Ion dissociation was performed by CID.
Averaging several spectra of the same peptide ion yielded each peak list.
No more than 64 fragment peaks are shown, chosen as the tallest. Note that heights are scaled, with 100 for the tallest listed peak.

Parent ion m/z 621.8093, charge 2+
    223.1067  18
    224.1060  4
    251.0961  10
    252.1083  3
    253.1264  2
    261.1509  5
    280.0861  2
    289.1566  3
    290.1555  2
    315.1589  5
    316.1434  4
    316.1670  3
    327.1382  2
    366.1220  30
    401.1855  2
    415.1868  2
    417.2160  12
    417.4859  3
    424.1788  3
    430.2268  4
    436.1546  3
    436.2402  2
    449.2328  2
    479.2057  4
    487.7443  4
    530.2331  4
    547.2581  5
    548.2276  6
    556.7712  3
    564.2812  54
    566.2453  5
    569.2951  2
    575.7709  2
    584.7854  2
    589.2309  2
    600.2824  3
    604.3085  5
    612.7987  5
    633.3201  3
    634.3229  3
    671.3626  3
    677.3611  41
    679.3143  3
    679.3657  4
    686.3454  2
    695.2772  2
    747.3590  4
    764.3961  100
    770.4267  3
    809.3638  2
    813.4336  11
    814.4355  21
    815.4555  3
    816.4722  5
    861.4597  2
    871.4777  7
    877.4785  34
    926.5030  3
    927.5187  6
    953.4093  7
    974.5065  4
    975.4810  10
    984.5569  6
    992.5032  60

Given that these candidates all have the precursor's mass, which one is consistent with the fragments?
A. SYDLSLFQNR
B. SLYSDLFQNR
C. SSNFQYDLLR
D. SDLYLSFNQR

The answer is A. The b and y ion matches total 12 for A, 6 for B, 1 for C and 6 for D.

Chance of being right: 0.99
Peak assignments: y2 = 289.1566, y3 = 417.2160, y4 = 564.2812, y5 = 677.3611, y6 = 764.3961, y7 = 877.4785, y8 = 992.5032, b2 = 251.0961, b3 = 366.1220, b4 = 479.2057, b5 = 566.2453, b6 = 679.3143, y4-NH3 = 547.2581, y6-NH3 = 747.3590, y7-H2O++ = 430.2268, y8-H2O = 974.5065, y8-NH3 = 975.4810, y8-H2O++ = 487.7443, b5-H2O = 548.2276, a2 = 223.1067, prec-H2O++ = 612.7987, int. LF = 261.1509, int. DLS = 316.1434, a2 13C = 224.1060